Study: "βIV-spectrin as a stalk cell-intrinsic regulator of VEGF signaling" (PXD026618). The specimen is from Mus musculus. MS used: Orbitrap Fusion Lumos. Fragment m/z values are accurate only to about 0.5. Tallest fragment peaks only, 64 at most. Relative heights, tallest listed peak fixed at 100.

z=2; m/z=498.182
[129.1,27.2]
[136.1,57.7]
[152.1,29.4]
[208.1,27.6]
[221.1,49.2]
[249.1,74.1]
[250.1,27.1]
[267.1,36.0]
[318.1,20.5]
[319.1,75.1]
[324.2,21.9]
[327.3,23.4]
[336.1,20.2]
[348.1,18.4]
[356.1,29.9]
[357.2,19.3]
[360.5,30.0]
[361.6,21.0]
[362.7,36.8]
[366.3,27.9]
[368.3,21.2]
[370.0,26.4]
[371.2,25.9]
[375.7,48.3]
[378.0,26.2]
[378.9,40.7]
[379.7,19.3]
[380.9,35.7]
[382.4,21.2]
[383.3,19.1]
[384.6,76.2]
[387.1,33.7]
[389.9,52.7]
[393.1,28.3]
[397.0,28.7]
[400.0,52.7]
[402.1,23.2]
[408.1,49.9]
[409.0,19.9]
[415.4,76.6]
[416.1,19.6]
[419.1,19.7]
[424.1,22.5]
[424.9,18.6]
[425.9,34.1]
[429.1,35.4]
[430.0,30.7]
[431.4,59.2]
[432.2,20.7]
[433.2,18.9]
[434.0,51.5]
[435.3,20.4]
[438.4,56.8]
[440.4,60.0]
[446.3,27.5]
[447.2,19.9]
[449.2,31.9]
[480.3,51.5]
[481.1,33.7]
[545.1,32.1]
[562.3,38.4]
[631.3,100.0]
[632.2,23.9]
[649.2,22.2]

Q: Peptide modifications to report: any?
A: Yes, list phosphorylation on S3.

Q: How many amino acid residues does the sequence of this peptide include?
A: 8 residues long.

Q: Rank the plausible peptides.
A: EHS(+79.97)QDSGR 0.99

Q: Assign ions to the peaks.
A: 249.1 (b2-H2O) | 267.1 (b2) | 319.1 (y3) | 336.1 (b3-H3PO4) | 416.1 (b3-H2O or y4-H2O) | 434.0 (y4 or b3) | 449.2 (p-H3PO4++) | 562.3 (y5) | 631.3 (y6-H3PO4) | 632.2 (y6-H3PO4 isotope)

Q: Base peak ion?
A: The peak at m/z 631.3 is y6-H3PO4: the last 6 residues (SQDSGR), charge 1+ after loss of phosphoric acid.

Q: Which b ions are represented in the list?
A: b2.